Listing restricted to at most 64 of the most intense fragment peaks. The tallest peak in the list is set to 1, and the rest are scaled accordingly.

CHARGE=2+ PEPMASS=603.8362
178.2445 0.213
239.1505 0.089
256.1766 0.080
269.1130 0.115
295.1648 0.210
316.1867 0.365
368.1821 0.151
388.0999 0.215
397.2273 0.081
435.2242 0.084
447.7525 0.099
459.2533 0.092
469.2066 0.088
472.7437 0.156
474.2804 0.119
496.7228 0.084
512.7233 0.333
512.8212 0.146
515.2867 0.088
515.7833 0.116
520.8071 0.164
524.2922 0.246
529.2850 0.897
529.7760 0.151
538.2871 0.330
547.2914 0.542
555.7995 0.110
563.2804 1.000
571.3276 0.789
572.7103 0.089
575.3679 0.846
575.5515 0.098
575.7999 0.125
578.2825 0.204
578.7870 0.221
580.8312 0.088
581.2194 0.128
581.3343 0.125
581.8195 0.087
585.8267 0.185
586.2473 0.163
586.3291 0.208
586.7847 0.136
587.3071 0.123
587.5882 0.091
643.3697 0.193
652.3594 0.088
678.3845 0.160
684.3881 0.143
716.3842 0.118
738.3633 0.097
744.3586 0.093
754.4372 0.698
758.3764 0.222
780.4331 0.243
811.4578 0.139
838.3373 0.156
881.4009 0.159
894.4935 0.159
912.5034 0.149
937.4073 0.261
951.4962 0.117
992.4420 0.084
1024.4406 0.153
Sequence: VRWSPKGTYL
Reliability: high, 99%
Mods: none
Mass error: +1.8 ppm
Share of listed intensity explained: 30%
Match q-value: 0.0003
Organism: Homo sapiens
Neutral mass: 1205.658 Da
Fragment assignments:
- 239.1505: b(2)-NH3
- 256.1766: b(2)
- 295.1648: y(2)
- 397.2273: b(7)-H2O^2
- 435.2242: y(4)-H2O
- 447.7525: b(8)-H2O^2
- 529.2850: b(4)
- 529.7760: b(9)-NH3^2
- 538.2871: b(9)^2
- 547.2914: internal-PKGTY
- 581.3343: y(5)
- 678.3845: y(6)
- 754.4372: b(6)
- 811.4578: b(7)
- 894.4935: b(8)-H2O
- 912.5034: b(8)
- 951.4962: y(8)

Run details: The sample was obtained from Homo sapiens. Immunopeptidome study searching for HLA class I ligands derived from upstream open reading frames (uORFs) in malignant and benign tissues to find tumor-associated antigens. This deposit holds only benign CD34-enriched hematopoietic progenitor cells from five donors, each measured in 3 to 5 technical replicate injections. Experimental condition: material: CD34-enriched hematopoietic progenitor cells from mobilized blood; clinical group: benign (no hematological malignancy); extract: HLA class I peptides (W6/32 immunoaffinity); method: nano-LC-MS/MS, Orbitrap Fusion Lumos, CID, positive. A protease was not used on the sample before the peptides were measured. The spectra were recorded with CID fragmentation.